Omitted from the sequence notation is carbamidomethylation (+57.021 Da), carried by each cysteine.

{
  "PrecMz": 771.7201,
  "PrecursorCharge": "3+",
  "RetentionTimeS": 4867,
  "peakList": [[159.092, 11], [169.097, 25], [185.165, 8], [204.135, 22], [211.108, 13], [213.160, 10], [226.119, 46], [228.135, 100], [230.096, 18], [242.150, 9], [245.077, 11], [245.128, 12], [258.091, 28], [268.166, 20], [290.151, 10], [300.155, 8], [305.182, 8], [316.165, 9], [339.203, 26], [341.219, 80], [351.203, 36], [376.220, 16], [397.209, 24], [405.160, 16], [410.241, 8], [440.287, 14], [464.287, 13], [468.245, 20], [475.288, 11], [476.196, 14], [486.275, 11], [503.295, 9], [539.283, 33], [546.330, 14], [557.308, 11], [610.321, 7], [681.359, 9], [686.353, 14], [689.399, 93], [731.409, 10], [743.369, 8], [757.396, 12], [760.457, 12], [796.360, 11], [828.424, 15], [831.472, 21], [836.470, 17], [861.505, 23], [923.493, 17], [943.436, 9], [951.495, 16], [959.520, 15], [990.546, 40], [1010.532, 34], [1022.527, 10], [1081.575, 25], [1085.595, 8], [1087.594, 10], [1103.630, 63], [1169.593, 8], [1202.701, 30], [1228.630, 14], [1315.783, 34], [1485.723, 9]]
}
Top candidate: AAFPAVEAAPCFASSFPQIFGK
Reliability: 0.99
Monoisotopic mass: 2312.1300 Da
Intensity explained: 40%
Bond coverage: 14 of 21
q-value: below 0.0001
Order taken from the database: A1-F3, P4-V6, P10-C11, P17-Q18, G21-K22
Ion assignments:
204.14: y2 +GK
351.20: y3 +F
464.29: y4 +I
689.40: y6 +PQ
836.47: y7 +F
923.49: y8 +S
1010.53: y9 +S
1081.58: y10 +A
1228.63: y11 +F
1485.72: y13 +PC
743.37: y13^2+
290.15: b3 +AAF
557.31: b6 +PAV
686.35: b7 +E
757.40: b8 +A
828.42: b9 +A
268.17: int PAV
300.16: int AVE
316.17: int AFP
339.20: int PQI
397.21: int PAVE
405.16: int PCF
468.25: int PAVEA
476.20: int APCF
486.28: int FPQI
539.28: int PAVEAA
Probably co-isolated: VQLVIETTLAVAGTK, charge 2, m/z 771.96; its peaks: b2 228.14, y3 305.18, b3 341.22, y4 376.22, b4 440.29, y5 475.29, y6 546.33, y8 760.46, y9 861.51, y10 990.55, y11 1103.63, y12 1202.70, y13 1315.78

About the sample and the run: Digestion protease: trypsin. The method of fragmentation was HCD.